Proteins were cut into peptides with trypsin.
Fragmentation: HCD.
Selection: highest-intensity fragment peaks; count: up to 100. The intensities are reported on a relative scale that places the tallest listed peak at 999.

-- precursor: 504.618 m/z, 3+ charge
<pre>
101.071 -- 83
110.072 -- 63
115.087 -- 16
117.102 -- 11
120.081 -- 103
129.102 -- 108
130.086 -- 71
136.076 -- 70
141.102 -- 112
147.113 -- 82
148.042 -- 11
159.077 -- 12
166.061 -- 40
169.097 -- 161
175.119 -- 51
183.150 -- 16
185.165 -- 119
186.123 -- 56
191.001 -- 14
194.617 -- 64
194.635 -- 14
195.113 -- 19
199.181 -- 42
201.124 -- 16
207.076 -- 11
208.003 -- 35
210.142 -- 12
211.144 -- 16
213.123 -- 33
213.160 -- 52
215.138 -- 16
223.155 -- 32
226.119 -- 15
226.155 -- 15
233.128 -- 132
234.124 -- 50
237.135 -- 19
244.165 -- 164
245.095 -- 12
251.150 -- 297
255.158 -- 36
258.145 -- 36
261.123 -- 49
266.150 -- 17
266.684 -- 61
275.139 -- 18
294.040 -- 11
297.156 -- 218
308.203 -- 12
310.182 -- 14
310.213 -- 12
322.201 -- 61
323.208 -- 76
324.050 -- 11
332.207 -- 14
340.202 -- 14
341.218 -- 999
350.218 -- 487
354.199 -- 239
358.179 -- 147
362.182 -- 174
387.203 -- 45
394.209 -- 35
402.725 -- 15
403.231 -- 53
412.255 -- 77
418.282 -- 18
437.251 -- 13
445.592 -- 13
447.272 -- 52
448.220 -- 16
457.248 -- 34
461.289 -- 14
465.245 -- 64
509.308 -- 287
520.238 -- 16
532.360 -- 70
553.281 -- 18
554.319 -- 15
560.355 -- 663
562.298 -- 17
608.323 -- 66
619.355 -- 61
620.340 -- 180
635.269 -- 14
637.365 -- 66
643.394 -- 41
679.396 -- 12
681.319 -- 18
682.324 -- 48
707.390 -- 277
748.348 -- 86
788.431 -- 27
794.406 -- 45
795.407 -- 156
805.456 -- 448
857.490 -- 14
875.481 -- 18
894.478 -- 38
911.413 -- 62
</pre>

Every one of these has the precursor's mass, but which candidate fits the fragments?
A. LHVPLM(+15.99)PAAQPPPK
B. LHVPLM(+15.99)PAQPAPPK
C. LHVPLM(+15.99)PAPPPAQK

Answer: B (LHVPLM(+15.99)PAQPAPPK).

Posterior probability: 99%
Ion assignments:
- y3, 341.218
- b5, 560.355
- b3, 350.218
- y8, 805.456
- b2, 251.150
- y5, 509.308
- b6, 707.390
- b6²⁺, 354.199
- PAQ internal, 297.156
- y6-NH3, 620.340
- y2, 244.165
- PA internal, 169.097
- PLM(+15.99) internal, 358.179
- PA-CO internal, 141.102
- y1-H2O, 129.102
- imm Q, 101.071
- y1, 147.113
- y4, 412.255
- y3-H2O, 323.208
- y1-NH3, 130.086
- a5, 532.360
- y6, 637.365
- PAQPA internal, 465.245
- imm H, 110.072
- y8²⁺, 403.231
- b4, 447.272
- b6-CH4SO, 643.394
- y5²⁺, 255.158
- PAQP internal, 394.209
- VPLM(+15.99) internal, 457.248
- a2, 223.155
- y8-NH3, 788.431
- HV internal, 237.135
- PP internal, 195.113
- b8, 875.481
- PAQPAP internal, 562.298
- PAP internal, 266.150
- PL internal, 211.144
- PL-CO internal, 183.150
- y2-H2O, 226.155
- b7²⁺, 402.725
- QP internal, 226.119
- b3-H2O, 332.207
- VPL internal, 310.213
- a6, 679.396
- M(+15.99)P internal, 245.095